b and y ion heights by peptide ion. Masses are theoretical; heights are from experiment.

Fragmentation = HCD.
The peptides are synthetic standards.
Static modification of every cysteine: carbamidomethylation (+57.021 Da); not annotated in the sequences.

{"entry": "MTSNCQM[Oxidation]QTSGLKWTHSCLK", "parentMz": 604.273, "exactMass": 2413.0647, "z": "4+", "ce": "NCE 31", "peak_mz": [709.366, 658.843, 147.113, 931.445, 233.095, 846.913, 745.366, 773.396, 615.327, 660.974, 530.274, 644.318, 507.260, 1059.540, 910.943, 594.201, 698.989, 466.226, 990.958, 439.564, 727.999], "rel_int": [100, 83, 56, 49, 46, 43, 37, 36, 34, 31, 29, 26, 25, 19, 15, 13, 13, 12, 10, 10, 9], "label": ["y12²⁺", "y11²⁺", "y1", "y7", "b2", "y14²⁺", "y6", "y13²⁺", "y10²⁺", "y16³⁺", "y8²⁺", "y5", "y4", "y8", "y15²⁺", "b5", "y17³⁺", "y7²⁺", "y16²⁺", "y11³⁺", "y18³⁺"]}

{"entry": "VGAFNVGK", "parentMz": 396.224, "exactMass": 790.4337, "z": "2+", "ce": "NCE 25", "peak_mz": [692.373, 635.351, 157.097, 564.314, 147.113, 204.134, 417.246, 228.134, 303.203, 489.246, 318.179], "rel_int": [100, 28, 18, 12, 11, 8, 6, 5, 4, 2, 1], "label": ["y7", "y6", "b2", "y5", "y1", "y2", "y4", "b3", "y3", "b5", "y6²⁺"]}

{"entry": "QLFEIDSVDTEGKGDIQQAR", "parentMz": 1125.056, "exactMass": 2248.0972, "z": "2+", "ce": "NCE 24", "peak_mz": [1618.767, 972.522, 787.406, 746.372, 615.357, 1317.639, 752.374, 1202.612, 1004.485, 930.950, 175.119, 1101.565, 866.429, 1416.708, 518.261, 1503.740], "rel_int": [100, 88, 82, 78, 75, 71, 61, 57, 48, 47, 47, 47, 43, 38, 38, 37], "label": ["y15", "y9", "y7", "b6", "y5", "y12", "y14²⁺", "y11", "y18²⁺", "y17²⁺", "y1", "y10", "y16²⁺", "y13", "b4", "y14"]}

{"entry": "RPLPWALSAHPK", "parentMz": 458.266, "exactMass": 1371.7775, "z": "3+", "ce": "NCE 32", "peak_mz": [367.245, 539.294, 721.414, 652.378, 650.377, 723.415, 244.166, 254.161, 452.262, 381.224, 147.113, 464.298, 361.211, 326.692, 232.653, 909.494, 325.692, 270.150, 992.568, 834.498, 503.777, 191.116], "rel_int": [100, 89, 73, 66, 57, 41, 41, 32, 29, 28, 21, 15, 9, 9, 8, 6, 5, 5, 3, 3, 2, 2], "label": ["b3", "y5", "b6", "y6", "b5", "y7", "y2", "b2", "y4", "y3", "y1", "b4", "b6²⁺", "y6²⁺", "b4²⁺", "y8", "b5²⁺", "y5²⁺", "b9", "b7", "y9²⁺", "y3²⁺"]}

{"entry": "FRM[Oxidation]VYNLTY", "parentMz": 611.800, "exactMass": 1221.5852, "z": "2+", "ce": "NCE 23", "peak_mz": [940.471, 283.129, 521.263, 182.081, 827.387, 1041.519, 470.739, 713.344, 414.197, 550.281, 396.213, 510.256, 304.177, 451.212, 673.319], "rel_int": [100, 82, 79, 42, 40, 39, 37, 17, 16, 9, 4, 2, 1, 1, 1], "label": ["b7", "y2", "b8²⁺", "y1", "b6", "b8", "b7²⁺", "b5", "b6²⁺", "b4", "y3", "y4", "b2", "b3", "y5"]}

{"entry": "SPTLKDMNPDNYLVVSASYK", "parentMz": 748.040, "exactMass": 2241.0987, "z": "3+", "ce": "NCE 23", "peak_mz": [753.414, 654.346, 688.811, 866.498, 887.429, 745.353, 678.346, 607.280, 555.277, 1029.562, 550.258, 794.887, 1213.552, 1143.604, 286.140, 1099.509, 1376.615, 468.245, 399.224, 185.092, 433.753], "rel_int": [100, 70, 70, 65, 40, 33, 30, 29, 26, 25, 22, 16, 15, 15, 14, 14, 6, 6, 5, 5, 3], "label": ["y7", "y6", "b12²⁺", "y8", "b8", "b13²⁺", "y12²⁺", "b11²⁺", "y5", "y9", "b10²⁺", "b14²⁺", "b11", "y10", "b3", "b10", "b12", "y4", "b4", "b2", "y8²⁺"]}

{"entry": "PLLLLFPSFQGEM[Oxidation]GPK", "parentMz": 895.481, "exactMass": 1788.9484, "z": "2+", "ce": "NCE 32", "peak_mz": [1093.498, 324.228, 437.312, 211.144, 550.396, 1240.567, 697.465, 1353.651, 147.113, 1466.735, 634.286, 547.253, 448.222, 762.345, 301.187, 244.166], "rel_int": [100, 87, 73, 56, 52, 40, 37, 20, 13, 8, 8, 7, 6, 5, 4, 4], "label": ["y10", "b3", "b4", "b2", "b5", "y11", "b6", "y12", "y1", "y13", "y6", "y10²⁺", "y4", "y7", "y3", "y2"]}

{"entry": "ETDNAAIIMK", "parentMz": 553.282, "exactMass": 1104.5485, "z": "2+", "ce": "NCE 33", "peak_mz": [278.153, 391.237, 147.113, 575.359, 504.321, 646.396, 875.466, 760.439, 231.098, 531.205, 602.242, 346.124, 715.326, 460.167, 380.723], "rel_int": [100, 83, 75, 71, 52, 47, 37, 22, 11, 3, 2, 2, 2, 1, 1], "label": ["y2", "y3", "y1", "y5", "y4", "y6", "y8", "y7", "b2", "b5", "b6", "b3", "b7", "b4", "y7²⁺"]}